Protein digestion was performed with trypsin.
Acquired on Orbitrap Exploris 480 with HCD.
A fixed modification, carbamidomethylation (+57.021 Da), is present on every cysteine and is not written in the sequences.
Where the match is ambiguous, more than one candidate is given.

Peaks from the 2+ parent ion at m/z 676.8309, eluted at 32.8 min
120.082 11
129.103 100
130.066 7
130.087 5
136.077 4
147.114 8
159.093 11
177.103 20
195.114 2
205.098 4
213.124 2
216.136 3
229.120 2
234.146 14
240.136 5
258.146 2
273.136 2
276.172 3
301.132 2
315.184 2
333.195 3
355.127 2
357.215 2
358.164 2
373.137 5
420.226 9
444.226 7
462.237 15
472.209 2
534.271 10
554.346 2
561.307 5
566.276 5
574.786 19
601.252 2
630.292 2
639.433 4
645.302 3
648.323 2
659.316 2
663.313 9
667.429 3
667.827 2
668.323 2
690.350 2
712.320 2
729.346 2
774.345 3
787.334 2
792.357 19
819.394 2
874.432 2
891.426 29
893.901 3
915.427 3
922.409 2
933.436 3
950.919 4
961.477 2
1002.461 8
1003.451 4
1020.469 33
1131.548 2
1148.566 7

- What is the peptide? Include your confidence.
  {"GFKEVEENWSK": "very high, 99%"}

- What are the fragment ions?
  120.082: F immonium, 129.103: y1-18, 130.087: y1-17, 147.114: y1, 159.093: W immonium, 177.103: a2, 205.098: b2, 216.136: y2-18, 229.120: internal EV, 234.146: y2, 240.136: internal KE-18, 258.146: internal KE, 273.136: internal NW-28, 276.172: internal FK, 301.132: internal NW, 315.184: b3-18, 333.195: b3, 355.127: internal EEN-18, 357.215: internal KEV, 358.164: internal EVE, 373.137: internal EEN, 420.226: y3, 444.226: b4-18, 462.237: b4, 472.209: internal VEEN, 534.271: y4, 561.307: b5, 566.276: y9-17^2, 574.786: y9^2, 645.302: y5-18, 648.323: y10^2, 663.313: y5, 667.827: precursor-18^2, 668.323: precursor-17^2, 690.350: b6, 774.345: y6-18, 792.357: y6, 819.394: b7, 891.426: y7, 915.427: b8-18, 933.436: b8, 1002.461: y8-18, 1003.451: y8-17, 1020.469: y8, 1131.548: y9-17, 1148.566: y9

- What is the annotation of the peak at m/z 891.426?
  The annotation at m/z 891.426 is y7, which stands for the last 7 residues (VEENWSK), charge 1+.

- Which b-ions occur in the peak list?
  b2, b3, b4, b5, b6, b7 and b8.

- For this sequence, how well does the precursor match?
  The theoretical value, m/z 676.8277, yields a relative error of +4.7 ppm.

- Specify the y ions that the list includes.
  y1, y2, y3, y4, y5, y6, y7, y8, y9 and y10.